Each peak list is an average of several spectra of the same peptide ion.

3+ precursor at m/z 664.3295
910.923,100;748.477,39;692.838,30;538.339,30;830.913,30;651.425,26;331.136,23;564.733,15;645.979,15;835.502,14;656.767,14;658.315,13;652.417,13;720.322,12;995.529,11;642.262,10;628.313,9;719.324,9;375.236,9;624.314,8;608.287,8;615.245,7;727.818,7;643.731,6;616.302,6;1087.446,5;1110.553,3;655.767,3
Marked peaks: y4 538.339, y5 651.425, y6 748.477, y7 835.502, y8 995.529, y9 1110.553, y10^2 624.314, y11^2 692.838, y13^2 830.913, y14^2 910.923, b3 331.136, parent-H2O^3 658.315
Assignment: GLC[+57.0215]YLHHDC[+57.0215]SPLILHR, 0.99
PTMs: carbamidomethylation on C3 and carbamidomethylation on C9
Theoretical neutral mass: 1989.9666 Da
Bond coverage: 10 of 15

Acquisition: Sample from Zea mays. Fragmentation technique: CID.